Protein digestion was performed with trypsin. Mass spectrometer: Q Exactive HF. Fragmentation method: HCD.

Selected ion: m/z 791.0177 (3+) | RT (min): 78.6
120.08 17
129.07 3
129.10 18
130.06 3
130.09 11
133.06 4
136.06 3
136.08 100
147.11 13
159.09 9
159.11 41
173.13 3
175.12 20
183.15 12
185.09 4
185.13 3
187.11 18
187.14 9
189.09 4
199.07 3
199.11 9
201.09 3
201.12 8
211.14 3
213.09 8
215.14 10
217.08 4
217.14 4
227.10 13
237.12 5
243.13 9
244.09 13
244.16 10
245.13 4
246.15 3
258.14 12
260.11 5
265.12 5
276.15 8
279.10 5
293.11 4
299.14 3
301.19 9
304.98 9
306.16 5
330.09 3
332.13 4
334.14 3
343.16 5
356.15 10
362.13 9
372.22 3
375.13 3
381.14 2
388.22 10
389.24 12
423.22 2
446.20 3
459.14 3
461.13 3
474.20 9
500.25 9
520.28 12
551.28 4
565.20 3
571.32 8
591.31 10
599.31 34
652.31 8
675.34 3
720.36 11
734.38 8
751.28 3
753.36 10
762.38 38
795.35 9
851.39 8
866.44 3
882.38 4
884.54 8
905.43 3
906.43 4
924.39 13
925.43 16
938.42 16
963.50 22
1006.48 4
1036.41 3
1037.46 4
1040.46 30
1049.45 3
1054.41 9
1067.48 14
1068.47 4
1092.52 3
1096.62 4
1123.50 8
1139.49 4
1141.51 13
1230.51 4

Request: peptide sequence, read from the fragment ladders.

Precursor neutral mass is 2370.031 Da (m/z 791.0177, charge state 3+).

y ions read from the C-terminal end; the starting point is water plus a proton (19.018):
y1 147.11: +128.09 = K
y2 276.15: +129.04 = E
y3 389.24: +113.09 = L/I
y4 520.28: +131.04 = M
y5 591.31: +71.03 = A
y6 720.36: +129.05 = E
y7 851.39: +131.03 = M
y8 938.42: +87.03 = S
y9 1067.48: +129.06 = E
From the final y ion to the full peptide (MH+): 1303.56 = a gap (residues unknown)

The b ions, taken from the N-terminus, build up from a proton (1.007):
b ion 500.25: +499.24 = a gap (residues unknown)
b ion 599.31: +99.06 = V
b ion 762.38: +163.07 = Y
b ion 925.43: +163.05 = Y
b ion 1040.46: +115.03 = D
b ion 1141.51: +101.05 = T

b 1141.51 plus y 1067.48 differs from the neutral mass plus two protons by 163.06 = Y

From these steps alone: [499.24 Da]VYYDTYESMEAMLEK. Any L could be I.

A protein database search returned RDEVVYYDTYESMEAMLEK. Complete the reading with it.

RDEV accounts for the 499.24 gap (calc. 499.239).
Its calculated mass is 2370.040 Da, and the precursor gives 2370.031.

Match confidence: high
Labelled peaks: 129.10 is y1-18 | 130.09 is y1-17 | 136.08 is Imm-Y | 147.11 is y1 | 189.09 is internal DT-28 | 199.07 is internal DT-18 | 201.09 is internal EA | 215.14 is internal LE-28 | 217.08 is internal DT | 217.14 is internal ML-28 | 237.12 is internal TY-28 | 243.13 is internal LE | 245.13 is internal ML | 258.14 is y2-18 | 265.12 is internal TY | 276.15 is y2 | 279.10 is internal YD | 293.11 is internal YE | 332.13 is internal MEA | 389.24 is y3 | 500.25 is b4 | 520.28 is y4 | 571.32 is a5 | 591.31 is y5 | 599.31 is b5 | 720.36 is y6 | 734.38 is a6 | 762.38 is b6 | 851.39 is y7 | 925.43 is b7 | 938.42 is y8 | 1040.46 is b8 | 1049.45 is y9-18 | 1067.48 is y9 | 1123.50 is b9-18 | 1141.51 is b9